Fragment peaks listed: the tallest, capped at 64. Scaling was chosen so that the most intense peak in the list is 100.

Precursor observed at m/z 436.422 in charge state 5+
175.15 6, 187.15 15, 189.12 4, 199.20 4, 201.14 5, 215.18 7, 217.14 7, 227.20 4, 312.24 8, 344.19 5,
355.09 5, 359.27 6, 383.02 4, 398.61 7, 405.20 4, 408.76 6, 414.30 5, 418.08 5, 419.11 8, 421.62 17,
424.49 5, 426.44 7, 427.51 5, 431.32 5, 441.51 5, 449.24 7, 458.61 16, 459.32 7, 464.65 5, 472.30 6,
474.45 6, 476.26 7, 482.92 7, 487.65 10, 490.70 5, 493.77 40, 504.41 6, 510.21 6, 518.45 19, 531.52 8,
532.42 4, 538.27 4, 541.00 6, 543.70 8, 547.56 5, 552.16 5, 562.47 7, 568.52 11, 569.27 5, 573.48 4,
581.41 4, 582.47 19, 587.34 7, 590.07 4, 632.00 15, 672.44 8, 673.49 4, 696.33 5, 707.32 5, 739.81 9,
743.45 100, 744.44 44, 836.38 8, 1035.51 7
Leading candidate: TLEDQLSEVKAKEEEHHR [confident]
Molecular formula: C91H148N28O34
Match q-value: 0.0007
Order not shown by the fragments: T1-L2, S7-E8, A11-K12
Peaks accounted for:
175.15 6 [y(1)], 187.15 15 [a(2)], 189.12 4 [?], 199.20 4 [?], 201.14 5 [?], 215.18 7 [b(2)], 217.14 7 [?], 227.20 4 [?], 312.24 8 [y(2)], 344.19 5 [b(3)],
355.09 5 [?], 359.27 6 [?], 383.02 4 [?], 398.61 7 [?], 405.20 4 [?], 408.76 6 [?], 414.30 5 [?], 418.08 5 [?], 419.11 8 [y(6)^2+], 421.62 17 [y(10)^3+],
424.49 5 [?], 426.44 7 [?], 427.51 5 [?], 431.32 5 [?], 441.51 5 [?], 449.24 7 [y(3)], 458.61 16 [?], 459.32 7 [b(4)], 464.65 5 [?], 472.30 6 [?],
474.45 6 [?], 476.26 7 [?], 482.92 7 [?], 487.65 10 [?], 490.70 5 [?], 493.77 40 [y(12)^3+], 504.41 6 [?], 510.21 6 [?], 518.45 19 [y(8)^2+], 531.52 8 [y(13)^3+],
532.42 4 [?], 538.27 4 [?], 541.00 6 [?], 543.70 8 [?], 547.56 5 [?], 552.16 5 [?], 562.47 7 [?], 568.52 11 [?], 569.27 5 [b(5)-H2O], 573.48 4 [?],
581.41 4 [?], 582.47 19 [y(9)^2+], 587.34 7 [b(5)], 590.07 4 [?], 632.00 15 [y(10)^2+], 672.44 8 [?], 673.49 4 [?], 696.33 5 [?], 707.32 5 [y(5)], 739.81 9 [y(12)^2+],
743.45 100 [?], 744.44 44 [?], 836.38 8 [y(6)], 1035.51 7 [y(8)]

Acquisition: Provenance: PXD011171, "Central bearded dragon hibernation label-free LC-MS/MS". Species: Pogona vitticeps. The digestion used trypsin. Data acquired on Orbitrap Fusion Lumos. Fragment m/z values are accurate only to about 0.5.